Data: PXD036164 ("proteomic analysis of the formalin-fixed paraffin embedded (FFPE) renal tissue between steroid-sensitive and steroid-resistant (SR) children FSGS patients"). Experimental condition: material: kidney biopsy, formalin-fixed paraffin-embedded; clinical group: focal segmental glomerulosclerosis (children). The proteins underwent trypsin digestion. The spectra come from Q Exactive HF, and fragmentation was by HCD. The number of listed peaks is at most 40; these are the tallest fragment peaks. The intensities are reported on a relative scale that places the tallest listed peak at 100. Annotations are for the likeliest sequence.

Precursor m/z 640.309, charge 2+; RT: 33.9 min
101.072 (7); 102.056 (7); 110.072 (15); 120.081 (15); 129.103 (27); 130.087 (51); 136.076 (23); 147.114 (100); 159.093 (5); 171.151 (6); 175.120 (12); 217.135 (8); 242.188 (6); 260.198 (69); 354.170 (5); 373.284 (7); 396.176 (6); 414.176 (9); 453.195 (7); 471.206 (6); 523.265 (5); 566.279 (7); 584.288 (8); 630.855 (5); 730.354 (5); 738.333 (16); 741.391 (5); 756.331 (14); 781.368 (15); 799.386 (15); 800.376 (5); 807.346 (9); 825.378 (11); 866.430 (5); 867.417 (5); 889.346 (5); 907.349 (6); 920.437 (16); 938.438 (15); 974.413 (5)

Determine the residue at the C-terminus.
Lysine, i.e. K.

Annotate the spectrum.
147.114 y1 +K
260.198 y2 +I
373.284 y3 +I
866.430 y8
414.176 b3 +EFH
471.206 b4 +G
584.288 b5 +L
756.331 b7 +GD
129.103 y1-H2O
130.087 y1-NH3
242.188 y2-H2O
453.195 b4-H2O
566.279 b5-H2O
738.333 b7-H2O
102.056 a1
110.072 Imm-H
120.081 Imm-F

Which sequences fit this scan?
EFHGLGDC[Trioxidation]IIK
Match confidence: 90%
Alternative assignments: n/a

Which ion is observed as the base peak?
The ion y1 accounts for m/z 147.114: the last residue (K), charge 1+.

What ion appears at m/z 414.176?
m/z 414.176: b3, the first 3 residues (EFH), charge 1+.

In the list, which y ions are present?
y1, y2, y3 and y8.

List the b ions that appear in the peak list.
b3, b4, b5 and b7.